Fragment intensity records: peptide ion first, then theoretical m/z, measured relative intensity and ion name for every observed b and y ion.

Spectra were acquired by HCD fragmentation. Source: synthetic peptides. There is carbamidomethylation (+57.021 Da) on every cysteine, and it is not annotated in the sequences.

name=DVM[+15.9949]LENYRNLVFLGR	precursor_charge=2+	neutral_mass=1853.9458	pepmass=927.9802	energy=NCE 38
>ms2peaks
175.12	100 "y1"
215.10	86 "b2"
232.14	50 "y2"
345.22	38 "y3"
362.14	36 "b3"
487.80	8 "y8^2+"
492.29	75 "y4"
569.33	20 "y9^2+"
591.36	40 "y5"
626.35	96 "y10^2+"
632.80	6 "b10^2+"
690.87	18 "y11^2+"
704.45	29 "y6"
747.41	39 "y12^2+"
818.49	56 "y7"
870.47	6 "y14^2+"
1137.65	3 "y9"
1151.52	7 "b9"
1264.60	6 "b10"
1510.74	3 "b12"
$$$$

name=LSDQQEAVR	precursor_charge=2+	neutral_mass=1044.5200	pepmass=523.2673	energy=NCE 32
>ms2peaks
175.12	28 "y1"
201.12	42 "b2"
274.19	17 "y2"
301.67	1 "y5^2+"
316.15	7 "b3"
345.22	33 "y3"
365.70	9 "y6^2+"
423.21	5 "y7^2+"
444.21	7 "b4"
466.73	7 "y8^2+"
474.27	55 "y4"
572.27	3 "b5"
602.33	69 "y5"
701.31	1 "b6"
730.38	44 "y6"
845.41	100 "y7"
932.44	100 "y8"
$$$$

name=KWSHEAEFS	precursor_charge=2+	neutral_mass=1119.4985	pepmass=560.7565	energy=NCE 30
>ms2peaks
106.05	33 "y1"
253.12	55 "y2"
334.66	6 "b5^2+"
370.18	20 "b6^2+"
402.21	4 "b3"
434.70	100 "b7^2+"
508.24	81 "b8^2+"
539.27	9 "b4"
668.32	20 "b5"
806.33	7 "y7"
868.39	64 "b7"
992.41	6 "y8"
1015.46	9 "b8"
$$$$

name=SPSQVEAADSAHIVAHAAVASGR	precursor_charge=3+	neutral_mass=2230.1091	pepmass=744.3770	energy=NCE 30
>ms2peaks
185.09	20 "b2"
400.18	33 "b4"
499.25	19 "b5"
560.32	9 "y6"
590.77	11 "b12^2+"
594.83	10 "y12^2+"
631.35	16 "y7"
673.87	7 "y14^2+"
731.38	9 "y15^2+"
766.90	31 "y16^2+"
768.41	29 "y8"
802.42	42 "y17^2+"
839.45	31 "y9"
866.94	100 "y18^2+"
916.47	77 "y19^2+"
938.52	49 "y10"
1024.02	40 "y21^2+"
1051.60	21 "y11"
$$$$

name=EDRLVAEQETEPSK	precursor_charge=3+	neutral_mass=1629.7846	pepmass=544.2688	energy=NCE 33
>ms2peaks
147.11	63 "y1"
234.14	14 "y2"
245.08	9 "b2"
331.20	100 "y3"
401.18	11 "b3"
460.24	14 "y4"
514.26	24 "b4"
535.76	31 "b9^2+"
561.29	42 "y5"
613.33	54 "b5"
684.37	60 "b6"
690.33	45 "y6"
813.41	42 "b7"
818.39	19 "y7"
941.47	15 "b8"
$$$$

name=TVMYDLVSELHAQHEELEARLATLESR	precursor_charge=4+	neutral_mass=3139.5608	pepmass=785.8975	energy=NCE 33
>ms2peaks
175.12	20 "y1"
201.12	100 "b2"
262.15	33 "y2"
303.17	3 "y5^2+"
332.16	21 "b3"
463.26	3 "y12^3+"
495.23	9 "b4"
508.80	18 "y9^2+"
605.33	4 "y5"
629.86	7 "y11^2+"
664.01	15 "y17^3+"
676.36	5 "y6"
694.38	8 "y12^2+"
701.70	9 "y18^3+"
744.72	6 "y19^3+"
758.90	8 "y13^2+"
773.73	40 "y20^3+"
806.75	37 "y21^3+"
827.43	14 "y14^2+"
844.45	32 "y22^3+"
882.79	41 "y23^3+"
891.46	17 "y15^2+"
926.98	34 "y16^2+"
937.14	58 "y24^3+"
980.82	68 "y25^3+"
995.51	33 "y17^2+"
1052.05	14 "y18^2+"
1116.57	9 "y19^2+"
1160.09	27 "y20^2+"
1209.62	11 "y21^2+"
$$$$

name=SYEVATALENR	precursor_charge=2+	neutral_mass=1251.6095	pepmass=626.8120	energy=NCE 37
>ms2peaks
175.12	13 "y1"
251.10	79 "b2"
289.16	32 "y2"
352.19	1 "y6^2+"
380.15	46 "b3"
418.20	13 "y3"
479.21	4 "b4"
531.29	23 "y4"
550.25	1 "b5"
602.33	30 "y5"
651.30	1 "b6"
703.37	58 "y6"
774.41	100 "y7"
873.48	51 "y8"
1002.52	39 "y9"
1165.58	1 "y10"
$$$$

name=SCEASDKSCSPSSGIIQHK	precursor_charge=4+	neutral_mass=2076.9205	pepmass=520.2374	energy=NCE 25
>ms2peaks
147.11	4 "y1"
248.07	48 "b2"
284.17	4 "y2"
348.21	4 "y6^2+"
377.11	11 "b3"
391.73	6 "y7^2+"
412.23	4 "y3"
448.15	4 "b4"
476.91	4 "y13^3+"
483.77	21 "y9^2+"
515.26	11 "y14^3+"
525.31	24 "y4"
527.29	5 "y10^2+"
544.27	22 "y15^3+"
567.95	63 "y16^3+"
610.96	100 "y17^3+"
664.30	18 "y18^3+"
695.42	11 "y6"
782.45	16 "y7"
815.90	11 "y15^2+"
$$$$

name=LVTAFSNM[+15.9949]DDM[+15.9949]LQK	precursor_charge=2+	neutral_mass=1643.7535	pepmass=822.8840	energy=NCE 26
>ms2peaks
147.11	33 "y1"
213.16	100 "b2"
275.17	24 "y2"
314.21	64 "b3"
385.24	40 "b4"
388.26	19 "y3"
456.69	1 "y7^2+"
513.72	7 "y8^2+"
532.31	20 "b5"
535.29	16 "y4"
557.23	15 "y9^2+"
619.34	7 "b6"
630.77	65 "y10^2+"
650.32	14 "y5"
666.28	19 "y11^2+"
716.81	64 "y12^2+"
733.39	2 "b7"
765.34	21 "y6"
766.34	10 "y13^2+"
912.38	19 "y7"
995.45	2 "b9"
1026.42	36 "y8"
1110.48	2 "b10"
1113.46	96 "y9"
1257.51	3 "b11"
1260.52	64 "y10"
1331.56	23 "y11"
1370.60	2 "b12"
1432.61	32 "y12"
1498.66	3 "b13"
$$$$

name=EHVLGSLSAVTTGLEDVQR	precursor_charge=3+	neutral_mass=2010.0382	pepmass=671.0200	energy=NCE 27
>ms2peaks
175.12	6 "y1"
267.11	10 "b2"
303.18	7 "y2"
366.18	15 "b3"
368.70	1 "b7^2+"
380.20	3 "y6^2+"
402.25	12 "y3"
412.22	8 "b8^2+"
447.74	11 "b9^2+"
459.24	8 "y8^2+"
479.26	7 "b4"
497.27	16 "b10^2+"
509.76	11 "y9^2+"
517.27	24 "y4"
536.28	2 "b5"
547.80	12 "b11^2+"
559.30	4 "y10^2+"
598.32	1 "b12^2+"
623.31	6 "b6"
626.83	3 "b13^2+"
638.33	1 "y12^2+"
646.32	47 "y5"
736.40	10 "b7"
759.40	33 "y6"
805.41	23 "b16^2+"
816.42	100 "y7"
823.43	11 "b8"
823.44	11 "y16^2+"
894.47	38 "b9"
917.47	58 "y8"
993.54	25 "b10"
1018.52	66 "y9"
1094.58	4 "b11"
1117.58	8 "y10"
1252.65	5 "b13"
$$$$

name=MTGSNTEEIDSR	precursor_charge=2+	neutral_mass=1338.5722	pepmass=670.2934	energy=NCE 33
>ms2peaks
175.12	18 "y1"
233.10	50 "b2"
262.15	85 "y2"
290.12	6 "b3"
377.18	34 "y3"
482.22	9 "y8^2+"
490.26	28 "y4"
491.19	6 "b5"
604.77	9 "y11^2+"
619.30	51 "y5"
748.35	50 "y6"
849.39	61 "y7"
963.44	47 "y8"
1050.47	28 "y9"
1107.49	100 "y10"
1208.54	27 "y11"
$$$$

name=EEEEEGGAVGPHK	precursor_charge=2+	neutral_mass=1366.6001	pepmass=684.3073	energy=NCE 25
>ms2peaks
147.11	20 "y1"
259.09	59 "b2"
284.17	7 "y2"
381.22	23 "y3"
388.14	26 "b3"
438.25	83 "y4"
490.74	9 "y10^2+"
517.18	13 "b4"
537.31	22 "y5"
555.26	54 "y11^2+"
608.35	14 "y6"
619.79	19 "y12^2+"
646.22	16 "b5"
665.37	26 "y7"
722.39	100 "y8"
831.30	17 "b8"
851.44	64 "y9"
930.37	20 "b9"
980.48	50 "y10"
1109.52	33 "y11"
1221.50	11 "b12"
$$$$

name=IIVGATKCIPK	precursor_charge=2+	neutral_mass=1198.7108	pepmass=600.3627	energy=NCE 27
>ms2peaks
147.11	9 "y1"
227.18	56 "b2"
244.17	42 "y2"
326.24	7 "b3"
383.27	3 "b4"
437.74	16 "y8^2+"
487.28	100 "y9^2+"
517.28	5 "y4"
543.82	26 "y10^2+"
645.38	3 "y5"
683.45	3 "b7"
746.42	10 "y6"
817.46	8 "y7"
843.48	6 "b8"
874.48	45 "y8"
956.56	18 "b9"
973.55	65 "y9"
$$$$